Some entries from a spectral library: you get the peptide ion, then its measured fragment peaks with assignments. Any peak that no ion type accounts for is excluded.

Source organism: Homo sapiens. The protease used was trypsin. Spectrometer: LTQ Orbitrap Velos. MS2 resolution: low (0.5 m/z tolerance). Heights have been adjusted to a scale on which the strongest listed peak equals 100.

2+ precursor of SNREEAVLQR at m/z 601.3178
175.2	32	y1+
185.2	25	b2-NH3+
303.2	22	y2+
358.3	26	b3+
416.3	60	y3+
501.1	45	y8++
515.3	51	y4+
558.0	52	y9++
616.3	64	b5+
687.5	32	b6+
688.5	14	b6+ isotope
698.4	16	y6-NH3+
715.5	67	y6+
716.5	25	y6+ isotope
786.5	88	b7+
787.5	37	b7+ isotope
826.6	25	y7-H2O+
844.6	100	y7+
845.6	46	y7+ isotope
899.7	66	b8+
900.7	33	b8+ isotope
983.6	12	y8-NH3+
999.6	20	a9+
1027.6	56	b9+
1028.6	34	b9+ isotope
Certainty: 99%

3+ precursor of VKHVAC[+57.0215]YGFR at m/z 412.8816
136.1	5	imm. Y
175.2	13	y1+
228.3	6	b2+
322.4	15	y2+
348.5	15	b6++
351.7	19	y5++
379.3	100	y3+
380.3	33	y3+ isotope
430.1	38	b7++
436.4	17	a4+
464.4	13	b4+
505.5	69	y8++
542.3	82	y4+
543.4	25	y4+ isotope
569.5	45	y9++
678.5	4	b6-NH3+
695.5	8	b6+
702.4	22	y5+
703.5	11	y5+ isotope
773.5	14	y6+
774.4	4	y6+ isotope
872.6	5	y7+
873.7	3	y7+ isotope
Certainty: 99%